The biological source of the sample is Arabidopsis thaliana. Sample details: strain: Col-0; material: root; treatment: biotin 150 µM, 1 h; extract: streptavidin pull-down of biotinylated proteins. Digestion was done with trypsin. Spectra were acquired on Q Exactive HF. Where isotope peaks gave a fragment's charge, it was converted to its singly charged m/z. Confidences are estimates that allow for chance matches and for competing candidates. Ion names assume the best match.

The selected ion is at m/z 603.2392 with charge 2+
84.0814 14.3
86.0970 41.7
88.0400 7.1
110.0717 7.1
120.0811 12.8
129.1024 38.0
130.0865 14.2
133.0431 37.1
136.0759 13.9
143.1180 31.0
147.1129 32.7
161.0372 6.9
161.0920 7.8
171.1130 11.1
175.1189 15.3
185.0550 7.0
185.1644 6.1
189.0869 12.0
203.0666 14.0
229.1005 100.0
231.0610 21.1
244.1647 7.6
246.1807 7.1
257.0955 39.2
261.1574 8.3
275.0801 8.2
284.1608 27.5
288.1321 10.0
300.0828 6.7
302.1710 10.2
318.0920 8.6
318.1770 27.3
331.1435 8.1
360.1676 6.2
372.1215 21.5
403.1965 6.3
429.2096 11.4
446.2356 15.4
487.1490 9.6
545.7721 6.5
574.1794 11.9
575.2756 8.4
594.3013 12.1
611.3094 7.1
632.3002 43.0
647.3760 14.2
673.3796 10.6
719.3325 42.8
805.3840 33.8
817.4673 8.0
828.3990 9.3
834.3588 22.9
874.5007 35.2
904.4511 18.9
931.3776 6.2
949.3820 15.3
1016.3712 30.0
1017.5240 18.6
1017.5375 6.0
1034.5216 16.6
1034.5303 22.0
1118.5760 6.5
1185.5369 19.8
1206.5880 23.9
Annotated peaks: imm K-NH3 at 84.08 | imm L/I at 86.10 | imm D at 88.04 | y1-H2O at 129.10 | y1-NH3 at 130.09 | y1 at 147.11 | internal DS-H2O at 185.06 | internal DS at 203.07 | a2 at 229.10 | internal DD at 231.06 | b2 at 257.10 | y2 at 261.16 | internal DDS-H2O at 300.08 | internal DDS at 318.09 | y3 at 318.18 | y7++ at 360.17 | b3 at 372.12 | y4-NH3 at 429.21 | y4 at 446.24 | b4 at 487.15 | b5 at 574.18 | y5 at 575.28 | y6 at 632.30 | y7 at 719.33 | y8 at 834.36 | y9-H2O at 931.38 | y9 at 949.38
Matches:
  C[Pyro-carbamidomethyl]IDDSGEQGNK, 0.75
Measured neutral mass: 1204.464 Da